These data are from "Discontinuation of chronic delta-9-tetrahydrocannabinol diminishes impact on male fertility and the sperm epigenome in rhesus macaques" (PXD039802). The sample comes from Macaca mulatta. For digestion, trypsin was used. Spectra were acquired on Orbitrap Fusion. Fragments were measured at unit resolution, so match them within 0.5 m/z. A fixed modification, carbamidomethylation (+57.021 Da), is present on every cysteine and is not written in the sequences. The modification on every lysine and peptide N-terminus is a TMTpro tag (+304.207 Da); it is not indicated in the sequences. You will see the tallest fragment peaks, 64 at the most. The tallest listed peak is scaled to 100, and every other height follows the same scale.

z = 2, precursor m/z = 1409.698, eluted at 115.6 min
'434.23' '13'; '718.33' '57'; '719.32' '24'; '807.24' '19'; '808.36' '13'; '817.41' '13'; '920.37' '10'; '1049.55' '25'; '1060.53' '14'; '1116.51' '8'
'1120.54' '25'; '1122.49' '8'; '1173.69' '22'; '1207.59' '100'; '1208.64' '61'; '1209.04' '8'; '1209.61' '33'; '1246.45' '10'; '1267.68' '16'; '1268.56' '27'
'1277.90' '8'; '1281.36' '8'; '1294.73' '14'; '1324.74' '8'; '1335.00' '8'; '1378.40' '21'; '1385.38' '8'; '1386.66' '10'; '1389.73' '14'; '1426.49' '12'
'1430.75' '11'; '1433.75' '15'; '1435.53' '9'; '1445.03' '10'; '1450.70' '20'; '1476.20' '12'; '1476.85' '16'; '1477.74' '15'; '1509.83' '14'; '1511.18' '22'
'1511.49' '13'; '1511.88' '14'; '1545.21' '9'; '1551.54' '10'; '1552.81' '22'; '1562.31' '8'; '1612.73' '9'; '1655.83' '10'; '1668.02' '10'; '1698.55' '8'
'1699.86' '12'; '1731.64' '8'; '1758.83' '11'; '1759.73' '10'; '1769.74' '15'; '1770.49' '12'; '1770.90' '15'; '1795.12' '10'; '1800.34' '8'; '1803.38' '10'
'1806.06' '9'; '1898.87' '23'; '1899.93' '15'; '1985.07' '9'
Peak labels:
ion	m/z
y6	718.33
y7	817.41
y9	1060.53
y10	1173.69
y15	1769.74
y16	1898.87
b1	434.23
b5	920.37
b6	1049.55
b7	1120.54
b8	1267.68
b9	1430.75
b12	1758.83
y6 isotope	719.32
b12 isotope	1759.73
y16 isotope	1899.93
Putative peptide: EPFELEAFYTNLNEVPYPDAR
Conf.: firm
Modifications: only the fixed ones | Theoretical neutral mass: 2817.3822 Da | Intensity explained: 29% | Bond coverage: 10 of 20 | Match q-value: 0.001